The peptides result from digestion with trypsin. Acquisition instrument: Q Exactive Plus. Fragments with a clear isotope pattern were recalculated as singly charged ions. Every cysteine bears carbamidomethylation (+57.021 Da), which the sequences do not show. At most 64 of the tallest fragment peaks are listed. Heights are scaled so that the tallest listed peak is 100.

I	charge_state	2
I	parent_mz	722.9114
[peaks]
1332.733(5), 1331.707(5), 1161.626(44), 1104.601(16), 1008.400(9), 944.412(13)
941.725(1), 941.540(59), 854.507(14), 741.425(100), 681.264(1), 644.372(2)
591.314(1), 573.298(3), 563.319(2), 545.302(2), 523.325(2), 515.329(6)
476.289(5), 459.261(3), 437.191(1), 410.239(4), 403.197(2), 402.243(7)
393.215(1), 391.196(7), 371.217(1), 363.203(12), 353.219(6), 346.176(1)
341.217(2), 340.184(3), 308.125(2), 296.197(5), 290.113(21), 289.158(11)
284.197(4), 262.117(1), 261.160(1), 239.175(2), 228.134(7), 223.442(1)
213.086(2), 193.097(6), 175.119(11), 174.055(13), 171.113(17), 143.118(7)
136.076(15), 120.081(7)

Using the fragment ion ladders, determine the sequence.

A precursor at m/z 722.9114 with charge 2+ means a neutral mass of 1443.808 Da.

y series, C-terminal residue first, counted from water plus a proton (19.018):
y1 175.119: +156.101 = R
y2 289.158: +114.039 = N
y3 402.243: +113.085 = L/I
y4 515.329: +113.086 = L/I
y5 644.372: +129.043 = E
y6 741.425: +97.053 = P
y7 854.507: +113.082 = L/I
y8 941.540: +87.033 = S
y9 1104.601: +163.061 = Y
y10 1161.626: +57.025 = G
From the end of the y ladder to the whole peptide (MH+): 283.19 = a stretch that the mass alone does not identify

b series (read from the N-terminus; start 1.007, a proton):
b2 171.113: +170.106 = a mass that would fit A + V, or G + L/I
b3 284.197: +113.084 = L/I
b4 341.217: +57.020 = G
b6 591.314: +250.097 = a mass that would fit S + Y

Combined: (170.106 Da)LGYSLPELLNR. These steps give only the mass of each gap. Any L could be I.

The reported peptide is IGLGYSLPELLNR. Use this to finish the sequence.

IG accounts for the 170.106 gap (calc. 170.106).
The peptide's calculated mass is 1443.809 Da.

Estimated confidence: 99%
Assignments: y6 = 741.425 | y8 = 941.540 | y10 = 1161.626 | int. GYS-H2O = 290.113 | b2 = 171.113 | y9 = 1104.601 | Imm-Y = 136.076 | y7 = 854.507 | y1 = 175.119 | y2 = 289.158 | y3 = 402.243 | a2 = 143.118 | int. GLGY = 391.196 | int. LN = 228.134 | y4 = 515.329 | b3 = 284.197 | int. LPE = 340.184 | b6-H2O = 573.298 | int. GYS = 308.125 | y5 = 644.372 | b4 = 341.217 | a6 = 563.319 | b6 = 591.314 | y6 2+ = 371.217